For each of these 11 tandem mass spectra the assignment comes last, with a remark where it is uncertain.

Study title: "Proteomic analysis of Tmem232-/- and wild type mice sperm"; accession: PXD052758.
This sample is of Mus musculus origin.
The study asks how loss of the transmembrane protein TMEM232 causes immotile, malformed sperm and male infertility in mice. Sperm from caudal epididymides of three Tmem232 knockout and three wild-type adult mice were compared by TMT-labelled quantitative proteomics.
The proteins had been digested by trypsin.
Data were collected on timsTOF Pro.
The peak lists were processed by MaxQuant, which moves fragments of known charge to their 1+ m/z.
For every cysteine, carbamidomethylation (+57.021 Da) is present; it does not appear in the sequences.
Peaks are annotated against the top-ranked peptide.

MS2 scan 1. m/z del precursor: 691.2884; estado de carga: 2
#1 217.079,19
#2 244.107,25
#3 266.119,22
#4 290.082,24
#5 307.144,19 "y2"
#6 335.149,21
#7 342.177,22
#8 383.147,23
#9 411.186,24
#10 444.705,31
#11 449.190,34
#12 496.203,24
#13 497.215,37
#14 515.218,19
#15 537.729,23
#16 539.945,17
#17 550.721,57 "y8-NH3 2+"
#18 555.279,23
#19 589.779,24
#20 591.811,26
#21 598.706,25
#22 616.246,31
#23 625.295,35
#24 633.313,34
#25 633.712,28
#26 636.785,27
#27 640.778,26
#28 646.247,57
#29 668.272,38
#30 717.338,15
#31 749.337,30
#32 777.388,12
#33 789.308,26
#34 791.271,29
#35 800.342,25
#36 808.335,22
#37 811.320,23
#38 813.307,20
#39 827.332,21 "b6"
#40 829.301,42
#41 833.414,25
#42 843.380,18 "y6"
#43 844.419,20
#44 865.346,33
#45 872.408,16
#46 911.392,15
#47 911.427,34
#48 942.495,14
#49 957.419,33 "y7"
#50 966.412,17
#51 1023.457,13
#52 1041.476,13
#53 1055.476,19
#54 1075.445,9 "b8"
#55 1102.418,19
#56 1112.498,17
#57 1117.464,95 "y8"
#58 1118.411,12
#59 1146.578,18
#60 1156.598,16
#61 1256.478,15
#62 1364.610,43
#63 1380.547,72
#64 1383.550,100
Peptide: TYCNKCTFCK, probability 0.90
Theoretical neutral mass: 1380.5625 Da
Error: -0.2 ppm
Intensity explained: 14%
Neutral mass: 1380.562 Da

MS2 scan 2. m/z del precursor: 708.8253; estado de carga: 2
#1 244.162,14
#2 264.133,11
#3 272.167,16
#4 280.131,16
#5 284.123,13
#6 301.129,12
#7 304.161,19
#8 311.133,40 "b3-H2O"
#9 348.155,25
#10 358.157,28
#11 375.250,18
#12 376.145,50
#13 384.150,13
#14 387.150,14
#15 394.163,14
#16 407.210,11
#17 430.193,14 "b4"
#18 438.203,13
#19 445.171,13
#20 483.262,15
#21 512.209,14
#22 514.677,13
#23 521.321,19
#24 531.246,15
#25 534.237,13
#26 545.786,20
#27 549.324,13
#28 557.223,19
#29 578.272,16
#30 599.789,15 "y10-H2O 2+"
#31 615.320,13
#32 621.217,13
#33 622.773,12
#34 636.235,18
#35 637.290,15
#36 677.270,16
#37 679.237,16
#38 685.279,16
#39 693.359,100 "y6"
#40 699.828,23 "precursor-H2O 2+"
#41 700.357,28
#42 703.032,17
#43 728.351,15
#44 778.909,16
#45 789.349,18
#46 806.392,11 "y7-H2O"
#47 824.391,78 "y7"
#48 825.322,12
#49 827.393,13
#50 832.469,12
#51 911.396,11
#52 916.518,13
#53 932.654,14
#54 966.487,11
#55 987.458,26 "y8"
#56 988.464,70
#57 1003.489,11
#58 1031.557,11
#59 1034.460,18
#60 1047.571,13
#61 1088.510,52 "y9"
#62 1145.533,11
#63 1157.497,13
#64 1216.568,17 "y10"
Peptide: EAQTYMGDFNLK, probability 0.90
Theoretical neutral mass: 1415.6391 Da
Error: -2.2 ppm
Intensity explained: 29%
Neutral mass: 1415.636 Da

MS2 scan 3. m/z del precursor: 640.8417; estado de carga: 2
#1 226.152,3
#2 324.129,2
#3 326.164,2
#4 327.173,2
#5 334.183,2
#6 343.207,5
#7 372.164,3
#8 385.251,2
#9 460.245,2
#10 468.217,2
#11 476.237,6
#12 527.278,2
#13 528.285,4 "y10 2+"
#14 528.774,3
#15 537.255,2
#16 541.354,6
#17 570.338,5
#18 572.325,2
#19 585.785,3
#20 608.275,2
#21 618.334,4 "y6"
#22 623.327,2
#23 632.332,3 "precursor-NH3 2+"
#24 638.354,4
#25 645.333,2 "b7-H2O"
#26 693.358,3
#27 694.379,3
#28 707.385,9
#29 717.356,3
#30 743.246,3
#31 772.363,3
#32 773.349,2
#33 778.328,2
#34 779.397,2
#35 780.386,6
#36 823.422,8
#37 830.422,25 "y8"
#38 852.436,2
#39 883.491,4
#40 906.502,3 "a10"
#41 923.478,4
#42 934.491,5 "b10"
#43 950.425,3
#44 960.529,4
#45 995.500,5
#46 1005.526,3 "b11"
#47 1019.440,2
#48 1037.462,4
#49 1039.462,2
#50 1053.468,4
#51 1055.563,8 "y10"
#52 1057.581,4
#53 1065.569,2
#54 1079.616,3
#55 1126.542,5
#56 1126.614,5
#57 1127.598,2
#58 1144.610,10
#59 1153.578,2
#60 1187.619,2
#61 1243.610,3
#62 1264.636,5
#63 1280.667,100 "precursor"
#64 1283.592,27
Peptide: GPAPKPDLSAAEK, probability 0.99
Theoretical neutral mass: 1279.6772 Da
Error: -6.5 ppm
Intensity explained: 42%
Neutral mass: 1279.669 Da

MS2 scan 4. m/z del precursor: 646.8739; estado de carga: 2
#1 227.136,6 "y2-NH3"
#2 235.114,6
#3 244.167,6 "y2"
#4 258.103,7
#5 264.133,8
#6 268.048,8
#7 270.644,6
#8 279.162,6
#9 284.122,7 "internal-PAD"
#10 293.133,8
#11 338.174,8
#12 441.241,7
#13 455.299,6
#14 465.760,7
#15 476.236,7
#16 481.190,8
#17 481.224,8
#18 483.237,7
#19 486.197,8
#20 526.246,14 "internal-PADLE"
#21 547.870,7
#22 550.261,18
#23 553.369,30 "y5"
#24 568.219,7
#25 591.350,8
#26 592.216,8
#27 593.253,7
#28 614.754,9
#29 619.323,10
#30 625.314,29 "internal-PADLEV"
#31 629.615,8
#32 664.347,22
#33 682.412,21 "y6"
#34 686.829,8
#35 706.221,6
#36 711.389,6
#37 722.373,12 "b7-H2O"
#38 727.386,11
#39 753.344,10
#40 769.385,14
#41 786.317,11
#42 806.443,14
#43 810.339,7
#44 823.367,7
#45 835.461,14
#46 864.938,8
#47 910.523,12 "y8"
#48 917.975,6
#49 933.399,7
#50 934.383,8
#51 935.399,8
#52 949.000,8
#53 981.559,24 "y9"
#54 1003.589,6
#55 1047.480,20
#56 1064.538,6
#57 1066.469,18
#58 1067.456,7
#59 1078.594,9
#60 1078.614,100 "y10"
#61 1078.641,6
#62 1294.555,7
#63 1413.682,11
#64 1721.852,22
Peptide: LTPADLEVPIPK, probability 0.99
Theoretical neutral mass: 1291.7388 Da
Error: -4.3 ppm
Intensity explained: 35%
Neutral mass: 1291.733 Da

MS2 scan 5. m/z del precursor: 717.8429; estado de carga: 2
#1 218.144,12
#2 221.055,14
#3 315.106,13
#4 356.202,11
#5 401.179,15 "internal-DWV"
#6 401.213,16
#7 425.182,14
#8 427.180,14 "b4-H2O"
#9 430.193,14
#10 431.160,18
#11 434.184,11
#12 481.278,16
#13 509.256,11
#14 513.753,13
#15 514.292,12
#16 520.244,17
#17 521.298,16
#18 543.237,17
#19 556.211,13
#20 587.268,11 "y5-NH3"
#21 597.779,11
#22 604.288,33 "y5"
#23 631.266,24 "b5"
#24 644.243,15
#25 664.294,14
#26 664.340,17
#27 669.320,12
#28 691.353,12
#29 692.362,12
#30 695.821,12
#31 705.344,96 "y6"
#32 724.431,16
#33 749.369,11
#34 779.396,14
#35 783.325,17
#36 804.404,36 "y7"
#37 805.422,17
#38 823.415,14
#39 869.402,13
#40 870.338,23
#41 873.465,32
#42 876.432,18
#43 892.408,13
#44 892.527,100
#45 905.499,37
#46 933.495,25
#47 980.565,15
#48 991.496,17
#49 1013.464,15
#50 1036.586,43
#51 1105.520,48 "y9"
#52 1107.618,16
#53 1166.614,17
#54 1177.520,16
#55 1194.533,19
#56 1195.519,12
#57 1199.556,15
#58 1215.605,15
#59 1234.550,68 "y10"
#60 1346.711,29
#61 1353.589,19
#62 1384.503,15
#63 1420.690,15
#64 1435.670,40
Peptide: SIEDWVTQEEAK, probability 0.90
Theoretical neutral mass: 1433.6674 Da
Error: +2.7 ppm
Intensity explained: 25%
Neutral mass: 1433.671 Da

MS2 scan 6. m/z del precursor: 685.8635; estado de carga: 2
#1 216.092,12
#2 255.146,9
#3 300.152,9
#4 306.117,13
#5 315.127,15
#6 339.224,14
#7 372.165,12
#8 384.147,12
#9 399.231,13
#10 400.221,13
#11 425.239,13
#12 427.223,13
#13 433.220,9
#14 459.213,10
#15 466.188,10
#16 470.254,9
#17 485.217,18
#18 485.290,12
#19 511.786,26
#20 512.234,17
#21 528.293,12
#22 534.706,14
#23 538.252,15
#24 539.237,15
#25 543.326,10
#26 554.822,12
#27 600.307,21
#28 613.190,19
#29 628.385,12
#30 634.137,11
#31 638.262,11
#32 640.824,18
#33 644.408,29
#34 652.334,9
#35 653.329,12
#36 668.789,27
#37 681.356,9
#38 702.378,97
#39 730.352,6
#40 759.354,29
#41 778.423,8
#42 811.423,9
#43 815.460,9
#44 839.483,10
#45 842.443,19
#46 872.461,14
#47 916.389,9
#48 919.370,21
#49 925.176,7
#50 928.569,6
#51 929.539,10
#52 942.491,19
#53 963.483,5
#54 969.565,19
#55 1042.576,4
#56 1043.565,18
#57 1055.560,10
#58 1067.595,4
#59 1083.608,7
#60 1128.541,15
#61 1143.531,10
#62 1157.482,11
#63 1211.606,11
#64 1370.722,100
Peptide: unknown
Neutral mass: 1369.712 Da

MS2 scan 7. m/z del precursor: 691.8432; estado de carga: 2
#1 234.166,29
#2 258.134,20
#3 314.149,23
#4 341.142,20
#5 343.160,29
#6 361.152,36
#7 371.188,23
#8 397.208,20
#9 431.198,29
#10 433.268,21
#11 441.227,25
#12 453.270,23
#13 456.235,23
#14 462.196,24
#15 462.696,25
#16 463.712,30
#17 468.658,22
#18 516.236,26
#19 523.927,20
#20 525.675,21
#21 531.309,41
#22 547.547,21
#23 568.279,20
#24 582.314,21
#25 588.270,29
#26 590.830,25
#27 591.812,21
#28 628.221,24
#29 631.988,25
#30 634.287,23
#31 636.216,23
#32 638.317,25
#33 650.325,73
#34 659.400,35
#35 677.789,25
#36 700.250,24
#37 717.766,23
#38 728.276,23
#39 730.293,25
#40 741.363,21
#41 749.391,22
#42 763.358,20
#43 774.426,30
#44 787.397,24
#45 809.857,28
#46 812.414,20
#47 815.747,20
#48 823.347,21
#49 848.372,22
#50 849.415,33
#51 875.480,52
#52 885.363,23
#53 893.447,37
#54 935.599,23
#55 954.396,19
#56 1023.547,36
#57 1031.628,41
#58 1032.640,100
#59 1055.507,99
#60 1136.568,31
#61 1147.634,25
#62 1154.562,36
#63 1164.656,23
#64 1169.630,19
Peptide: no reliable match
Neutral mass: 1381.672 Da

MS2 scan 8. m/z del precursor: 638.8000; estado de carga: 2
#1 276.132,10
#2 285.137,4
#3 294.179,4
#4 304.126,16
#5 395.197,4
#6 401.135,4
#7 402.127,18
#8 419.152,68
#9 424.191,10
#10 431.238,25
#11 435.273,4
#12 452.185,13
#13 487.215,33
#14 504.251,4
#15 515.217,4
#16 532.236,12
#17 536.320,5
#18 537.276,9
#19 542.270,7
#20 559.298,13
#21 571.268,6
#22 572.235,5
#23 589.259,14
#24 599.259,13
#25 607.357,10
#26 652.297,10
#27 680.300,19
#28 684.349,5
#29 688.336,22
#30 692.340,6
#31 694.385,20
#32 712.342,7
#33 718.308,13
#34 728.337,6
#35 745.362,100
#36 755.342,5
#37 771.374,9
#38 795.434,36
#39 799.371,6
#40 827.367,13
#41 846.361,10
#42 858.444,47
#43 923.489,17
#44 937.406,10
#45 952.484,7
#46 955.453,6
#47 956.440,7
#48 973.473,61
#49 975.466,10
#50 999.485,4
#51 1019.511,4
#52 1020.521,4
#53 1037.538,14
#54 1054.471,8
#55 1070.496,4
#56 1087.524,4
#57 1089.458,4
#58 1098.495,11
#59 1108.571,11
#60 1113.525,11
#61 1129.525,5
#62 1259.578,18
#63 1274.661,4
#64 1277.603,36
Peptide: no confident match
Neutral mass: 1275.585 Da

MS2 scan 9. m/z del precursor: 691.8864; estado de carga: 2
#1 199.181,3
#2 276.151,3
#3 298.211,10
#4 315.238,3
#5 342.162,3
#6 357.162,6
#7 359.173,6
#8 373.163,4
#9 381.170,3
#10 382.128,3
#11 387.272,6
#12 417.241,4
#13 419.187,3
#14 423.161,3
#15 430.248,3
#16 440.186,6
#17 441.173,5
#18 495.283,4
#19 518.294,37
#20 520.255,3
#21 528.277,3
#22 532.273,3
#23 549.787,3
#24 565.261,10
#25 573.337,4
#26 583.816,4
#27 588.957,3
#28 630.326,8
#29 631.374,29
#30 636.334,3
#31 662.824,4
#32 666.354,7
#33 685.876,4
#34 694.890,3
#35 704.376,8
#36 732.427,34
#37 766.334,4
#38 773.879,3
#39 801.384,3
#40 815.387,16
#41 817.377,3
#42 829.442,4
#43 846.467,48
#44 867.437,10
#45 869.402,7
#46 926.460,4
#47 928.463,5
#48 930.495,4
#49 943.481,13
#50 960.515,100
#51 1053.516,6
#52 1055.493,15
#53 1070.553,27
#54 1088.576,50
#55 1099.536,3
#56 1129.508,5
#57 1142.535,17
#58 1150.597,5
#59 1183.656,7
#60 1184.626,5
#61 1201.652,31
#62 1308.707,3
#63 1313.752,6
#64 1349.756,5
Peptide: no confident match
Neutral mass: 1381.758 Da

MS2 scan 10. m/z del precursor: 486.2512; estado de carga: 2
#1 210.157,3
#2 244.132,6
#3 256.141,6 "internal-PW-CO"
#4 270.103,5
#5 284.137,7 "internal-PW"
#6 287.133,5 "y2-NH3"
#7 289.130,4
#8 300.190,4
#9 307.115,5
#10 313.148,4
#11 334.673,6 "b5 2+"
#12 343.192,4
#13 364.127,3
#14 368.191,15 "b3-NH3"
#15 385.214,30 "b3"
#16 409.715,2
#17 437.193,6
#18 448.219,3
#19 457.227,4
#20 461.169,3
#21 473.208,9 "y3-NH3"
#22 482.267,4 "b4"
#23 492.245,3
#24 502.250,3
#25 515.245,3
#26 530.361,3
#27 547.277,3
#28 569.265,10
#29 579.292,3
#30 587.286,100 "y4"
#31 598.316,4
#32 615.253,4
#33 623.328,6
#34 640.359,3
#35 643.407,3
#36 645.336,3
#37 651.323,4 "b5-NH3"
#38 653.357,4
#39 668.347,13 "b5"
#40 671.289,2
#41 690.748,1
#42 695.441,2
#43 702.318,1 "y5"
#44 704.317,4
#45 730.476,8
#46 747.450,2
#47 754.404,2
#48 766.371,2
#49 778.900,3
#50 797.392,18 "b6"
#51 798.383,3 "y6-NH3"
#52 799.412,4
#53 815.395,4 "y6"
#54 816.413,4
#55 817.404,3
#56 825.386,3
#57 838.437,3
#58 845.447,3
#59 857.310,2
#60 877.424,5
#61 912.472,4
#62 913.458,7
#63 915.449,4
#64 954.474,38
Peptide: RLDPWER, probability 0.95
Theoretical neutral mass: 970.4985 Da
Error: -10.9 ppm
Intensity explained: 51%
Neutral mass: 970.488 Da

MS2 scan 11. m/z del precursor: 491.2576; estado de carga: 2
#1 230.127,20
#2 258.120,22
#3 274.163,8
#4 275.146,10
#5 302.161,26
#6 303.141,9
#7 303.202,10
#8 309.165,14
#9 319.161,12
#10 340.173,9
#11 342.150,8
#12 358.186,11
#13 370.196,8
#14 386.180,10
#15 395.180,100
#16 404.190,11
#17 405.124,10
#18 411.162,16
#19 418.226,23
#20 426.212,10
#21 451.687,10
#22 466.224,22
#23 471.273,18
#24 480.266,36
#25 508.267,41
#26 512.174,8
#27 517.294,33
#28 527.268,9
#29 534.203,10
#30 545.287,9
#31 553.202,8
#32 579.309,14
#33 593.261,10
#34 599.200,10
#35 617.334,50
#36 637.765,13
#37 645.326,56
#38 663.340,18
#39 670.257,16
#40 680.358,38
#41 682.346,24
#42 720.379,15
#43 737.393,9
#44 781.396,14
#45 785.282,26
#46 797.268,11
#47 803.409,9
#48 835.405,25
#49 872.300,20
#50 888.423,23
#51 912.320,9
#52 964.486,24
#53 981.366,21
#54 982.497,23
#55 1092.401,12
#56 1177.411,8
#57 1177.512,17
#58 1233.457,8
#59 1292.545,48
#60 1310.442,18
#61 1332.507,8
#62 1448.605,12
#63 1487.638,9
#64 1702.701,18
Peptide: no confident match
Neutral mass: 980.501 Da